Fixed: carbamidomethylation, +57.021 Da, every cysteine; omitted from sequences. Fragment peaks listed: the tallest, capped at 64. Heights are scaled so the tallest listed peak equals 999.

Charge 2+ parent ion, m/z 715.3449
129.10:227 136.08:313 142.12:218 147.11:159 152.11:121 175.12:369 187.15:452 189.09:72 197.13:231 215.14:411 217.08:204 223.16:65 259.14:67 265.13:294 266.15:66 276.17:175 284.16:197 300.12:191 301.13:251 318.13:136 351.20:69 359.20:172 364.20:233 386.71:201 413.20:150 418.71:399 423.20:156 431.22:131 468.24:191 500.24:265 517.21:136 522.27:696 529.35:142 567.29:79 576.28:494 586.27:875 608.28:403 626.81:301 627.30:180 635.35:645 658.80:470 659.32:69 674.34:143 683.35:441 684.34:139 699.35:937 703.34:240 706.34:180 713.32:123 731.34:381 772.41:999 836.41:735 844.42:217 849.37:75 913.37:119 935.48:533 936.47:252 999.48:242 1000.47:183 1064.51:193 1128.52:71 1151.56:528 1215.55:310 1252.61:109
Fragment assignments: 175.12 (y1 +R), 276.17 (y2 +T), 423.20 (y3 +M[Oxidation]), 586.27 (y4 +Y), 699.35 (y5 +I), 836.41 (y6 +H), 418.71 (y6++), 999.48 (y7 +Y), 500.24 (y7++), 1128.52 (y8 +E), 1215.55 (y9 +S), 608.28 (y9++), 658.80 (y10++ +T), 215.14 (b2 +LT), 431.22 (b4 +SE), 731.34 (b6 +YH), 844.42 (b7 +I), 259.14 (y2-NH3), 359.20 (y3-CH4SO), 522.27 (y4-CH4SO), 635.35 (y5-CH4SO), 772.41 (y6-CH4SO), 386.71 (y6-CH4SO++), 935.48 (y7-CH4SO), 468.24 (y7-CH4SO++), 1151.56 (y9-CH4SO), 576.28 (y9-CH4SO++), 1252.61 (y10-CH4SO), 626.81 (y10-CH4SO++), 197.13 (b2-H2O), 284.16 (b3-H2O), 413.20 (b4-H2O), 713.32 (b6-H2O), 187.15 (a2), 703.34 (a6), 683.35 (precursor-CH4SO++), 706.34 (precursor-H2O++), 189.09 (internal TS), 217.08 (internal SE), 300.12 (internal TSE-H2O), 301.13 (internal YH), 318.13 (internal TSE), 517.21 (internal SEYH), 136.08 (imm Y)
Best match: LTSEYHIYM[Oxidation]TR (confidence 0.99)
Mods: oxidation on M9; Calculated monoisotopic mass: 1428.6708 Da; Backbone bonds with an ion: 10 of 10; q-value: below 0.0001; Neutral mass: 1428.675 Da

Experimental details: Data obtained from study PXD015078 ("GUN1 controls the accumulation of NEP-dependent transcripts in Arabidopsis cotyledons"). The specimen is from Arabidopsis thaliana. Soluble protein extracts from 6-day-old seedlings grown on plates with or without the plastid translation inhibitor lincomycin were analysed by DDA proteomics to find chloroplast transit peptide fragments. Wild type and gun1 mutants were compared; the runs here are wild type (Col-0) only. The sample: strain: Col-0; genotype: wild type; material: seedlings (cotyledons); treatment: none (no lincomycin); time: 6 days after sowing; extract: soluble protein fraction. Cleavage enzyme: trypsin. The instrument was Q Exactive.